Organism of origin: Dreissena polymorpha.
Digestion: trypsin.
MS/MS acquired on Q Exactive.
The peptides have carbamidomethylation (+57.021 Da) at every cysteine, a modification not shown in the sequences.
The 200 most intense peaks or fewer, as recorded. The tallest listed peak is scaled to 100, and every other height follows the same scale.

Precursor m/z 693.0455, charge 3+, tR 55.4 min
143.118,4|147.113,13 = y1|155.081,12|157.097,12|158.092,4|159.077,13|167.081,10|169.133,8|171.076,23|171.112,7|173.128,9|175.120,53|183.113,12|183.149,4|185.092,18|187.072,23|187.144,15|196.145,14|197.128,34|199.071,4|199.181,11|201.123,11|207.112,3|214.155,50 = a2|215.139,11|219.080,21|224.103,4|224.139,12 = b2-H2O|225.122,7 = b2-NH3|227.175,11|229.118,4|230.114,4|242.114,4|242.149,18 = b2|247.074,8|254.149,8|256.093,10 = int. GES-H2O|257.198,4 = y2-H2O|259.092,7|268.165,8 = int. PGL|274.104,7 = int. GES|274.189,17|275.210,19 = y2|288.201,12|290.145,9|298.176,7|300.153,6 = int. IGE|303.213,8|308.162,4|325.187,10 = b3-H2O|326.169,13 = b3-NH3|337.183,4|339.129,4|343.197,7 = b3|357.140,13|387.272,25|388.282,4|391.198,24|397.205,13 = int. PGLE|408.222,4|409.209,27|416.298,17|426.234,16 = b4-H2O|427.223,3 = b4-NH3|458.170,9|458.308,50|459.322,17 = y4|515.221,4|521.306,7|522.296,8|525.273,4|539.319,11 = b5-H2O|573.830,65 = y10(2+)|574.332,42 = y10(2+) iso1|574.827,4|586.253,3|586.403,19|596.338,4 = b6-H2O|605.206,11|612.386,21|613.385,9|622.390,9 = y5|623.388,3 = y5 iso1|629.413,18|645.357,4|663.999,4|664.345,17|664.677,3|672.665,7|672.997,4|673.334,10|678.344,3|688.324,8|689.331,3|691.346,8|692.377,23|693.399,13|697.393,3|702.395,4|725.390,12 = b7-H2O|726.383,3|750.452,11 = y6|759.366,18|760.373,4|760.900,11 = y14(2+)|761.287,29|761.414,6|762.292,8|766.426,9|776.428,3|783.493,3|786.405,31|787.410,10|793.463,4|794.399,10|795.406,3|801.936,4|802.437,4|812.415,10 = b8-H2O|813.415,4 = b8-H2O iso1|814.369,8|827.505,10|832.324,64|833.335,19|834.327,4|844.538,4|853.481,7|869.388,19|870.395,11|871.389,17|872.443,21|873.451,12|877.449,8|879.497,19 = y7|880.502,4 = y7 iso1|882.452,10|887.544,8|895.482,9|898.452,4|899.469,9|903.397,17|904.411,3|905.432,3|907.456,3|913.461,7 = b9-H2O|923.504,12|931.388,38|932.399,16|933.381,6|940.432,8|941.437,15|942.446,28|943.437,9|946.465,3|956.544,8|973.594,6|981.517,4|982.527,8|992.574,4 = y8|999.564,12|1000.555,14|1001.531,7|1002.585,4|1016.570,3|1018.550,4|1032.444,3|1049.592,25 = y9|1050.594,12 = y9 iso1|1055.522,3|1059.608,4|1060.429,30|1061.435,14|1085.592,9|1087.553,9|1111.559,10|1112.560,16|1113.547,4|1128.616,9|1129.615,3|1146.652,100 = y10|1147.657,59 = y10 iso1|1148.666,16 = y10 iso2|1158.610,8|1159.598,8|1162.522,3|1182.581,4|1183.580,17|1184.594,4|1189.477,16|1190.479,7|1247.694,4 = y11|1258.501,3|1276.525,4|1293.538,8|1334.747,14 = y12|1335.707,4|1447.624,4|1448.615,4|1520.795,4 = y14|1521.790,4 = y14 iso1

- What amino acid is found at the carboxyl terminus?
  Lysine (K)

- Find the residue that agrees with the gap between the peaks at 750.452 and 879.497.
  Between the peaks lies a gap of 129.045, matching glutamate (E), for which the residue mass is 129.043.

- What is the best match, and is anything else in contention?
  * QITTIGESTPGLEQYAIKK | firm

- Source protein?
  T-complex protein 1 subunit theta (DPMN_046421, A0A9D4I0I3), residues 368 to 386.

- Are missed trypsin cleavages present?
  Yes, 1; the enzyme did not cut after K18.

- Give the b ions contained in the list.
  b2 and b3.